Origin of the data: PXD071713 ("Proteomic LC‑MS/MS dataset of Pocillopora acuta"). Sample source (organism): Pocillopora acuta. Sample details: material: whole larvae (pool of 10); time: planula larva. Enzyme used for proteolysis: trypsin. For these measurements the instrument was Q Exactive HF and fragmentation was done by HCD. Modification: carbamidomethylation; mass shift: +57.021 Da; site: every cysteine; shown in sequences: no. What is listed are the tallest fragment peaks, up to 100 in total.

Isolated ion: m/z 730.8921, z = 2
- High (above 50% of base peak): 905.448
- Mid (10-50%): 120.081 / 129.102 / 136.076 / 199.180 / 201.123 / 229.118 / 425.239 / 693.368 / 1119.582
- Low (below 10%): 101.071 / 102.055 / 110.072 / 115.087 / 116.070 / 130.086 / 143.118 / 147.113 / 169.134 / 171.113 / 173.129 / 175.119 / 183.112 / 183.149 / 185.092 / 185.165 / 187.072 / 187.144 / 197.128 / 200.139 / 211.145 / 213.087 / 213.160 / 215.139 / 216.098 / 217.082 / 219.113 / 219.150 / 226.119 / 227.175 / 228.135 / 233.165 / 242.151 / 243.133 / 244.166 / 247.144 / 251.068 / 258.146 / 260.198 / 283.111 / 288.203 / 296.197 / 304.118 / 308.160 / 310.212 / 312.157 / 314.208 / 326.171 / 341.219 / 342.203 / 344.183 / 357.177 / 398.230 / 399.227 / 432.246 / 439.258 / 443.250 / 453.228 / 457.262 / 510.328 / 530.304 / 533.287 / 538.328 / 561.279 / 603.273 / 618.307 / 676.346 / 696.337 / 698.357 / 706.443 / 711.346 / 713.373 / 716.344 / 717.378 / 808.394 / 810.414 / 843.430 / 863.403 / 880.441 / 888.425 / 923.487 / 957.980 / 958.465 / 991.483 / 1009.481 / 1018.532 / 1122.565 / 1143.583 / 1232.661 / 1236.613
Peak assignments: 101.071 is imm(Q) | 102.055 is imm(E) | 136.076 is imm(Y) | 175.119 is y1 | 183.149 is int IP-CO | 185.092 is int PD-CO | 187.144 is int LT-CO | 197.128 is int LT-H2O | 200.139 is int NL-CO | 201.123 is a2 | 211.145 is int IP | 213.087 is int PD | 215.139 is int LT | 228.135 is int NL | 229.118 is b2 | 242.151 is int LQ | 243.133 is int EL | 314.208 is a3 | 326.171 is int IPD | 342.203 is b3 | 344.183 is int ELT | 425.239 is b4-H2O | 443.250 is b4 | 453.228 is y7²⁺ | 457.262 is int ELTI | 530.304 is y4 | 538.328 is b5-H2O | 676.346 is y5-NH3 | 693.368 is y5 | 808.394 is y6 | 888.425 is y7-NH3 | 905.448 is y7 | 1018.532 is y8 | 1119.582 is y9 | 1232.661 is y10
Peptide: VELTIPDYNLQR
Probability: 50%
Runners-up: VELTLPDYNIQR (50%)
Neutral mass: 1459.770 Da